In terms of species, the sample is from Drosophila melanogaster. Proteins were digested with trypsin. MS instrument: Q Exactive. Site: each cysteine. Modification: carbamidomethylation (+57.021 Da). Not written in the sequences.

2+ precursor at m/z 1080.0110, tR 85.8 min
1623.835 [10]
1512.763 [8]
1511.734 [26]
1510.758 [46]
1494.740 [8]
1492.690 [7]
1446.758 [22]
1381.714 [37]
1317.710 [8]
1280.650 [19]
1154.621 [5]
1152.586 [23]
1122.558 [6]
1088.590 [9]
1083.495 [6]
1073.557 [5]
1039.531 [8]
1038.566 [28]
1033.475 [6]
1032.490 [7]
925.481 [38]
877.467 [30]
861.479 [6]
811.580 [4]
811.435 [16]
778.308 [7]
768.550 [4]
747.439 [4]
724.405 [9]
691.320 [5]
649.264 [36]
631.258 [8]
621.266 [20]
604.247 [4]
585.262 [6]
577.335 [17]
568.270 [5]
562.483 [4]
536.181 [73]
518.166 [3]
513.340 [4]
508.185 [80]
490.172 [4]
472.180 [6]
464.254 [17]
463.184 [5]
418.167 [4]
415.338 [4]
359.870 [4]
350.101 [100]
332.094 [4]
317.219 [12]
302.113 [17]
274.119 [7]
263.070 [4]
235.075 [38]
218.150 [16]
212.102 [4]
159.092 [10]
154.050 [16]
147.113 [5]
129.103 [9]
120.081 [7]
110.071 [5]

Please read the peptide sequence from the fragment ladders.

From precursor m/z 1080.0110 and charge 2+, the neutral mass comes to 2158.007 Da.

With water plus a proton (19.018) as the starting point, the y ladder from the C-terminus reads:
y1 147.113: +128.095 = K
y2 218.150: +71.037 = A
y3 317.219: +99.069 = V
y4 464.254: +147.035 = M(+15.99)
y5 577.335: +113.081 = L/I
y6 724.405: +147.070 = F
y7 811.435: +87.030 = S
y8 925.481: +114.046 = N
y9 1038.566: +113.085 = L/I
y 1381.714: +343.148 = a gap, left open
y 1510.758: +129.044 = E
y 1623.835: +113.077 = L/I
Going from the last y ion to the whole peptide (MH+): 535.18 = a gap, left open

Reading the b ions from the N-terminus, with a proton (1.007) as the start:
b2 235.075: +234.068 = perhaps M(+15.99) + S (order unknown)
b3 350.101: +115.026 = D
b4 536.181: +186.080 = W
b5 649.264: +113.083 = L/I
b6 778.308: +129.044 = E

Partial sequence: <gap 234.068>DWLE<gap 343.148>LNSFLM[Oxidation]VAK. L = Leu or Ile.

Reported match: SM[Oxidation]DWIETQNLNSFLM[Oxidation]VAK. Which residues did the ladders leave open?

SM[Oxidation] weighs 234.067, for the gap of 234.068.
TQN weighs 343.149, for the gap of 343.148.
Peptide mass: 2158.007 Da (calculated).

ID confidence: almost certain, 99%
Ion assignments:
147.113 y1
218.150 y2
317.219 y3
464.254 y4
577.335 y5
724.405 y6
811.435 y7
925.481 y8
1038.566 y9
1381.714 y12
1510.758 y13
1623.835 y14
235.075 b2
350.101 b3
536.181 b4
649.264 b5
778.308 b6
129.103 y1-H2O
513.340 y5-CH4SO
747.439 y7-CH4SO
861.479 y8-CH4SO
1317.710 y12-CH4SO
1446.758 y13-CH4SO
332.094 b3-H2O
472.180 b4-CH4SO
518.166 b4-H2O
585.262 b5-CH4SO
631.258 b5-H2O
508.185 a4
621.266 a5
263.070 int. M[Oxidation]D
274.119 int. DW-CO
302.113 int. DW
120.081 imm. F
159.092 imm. W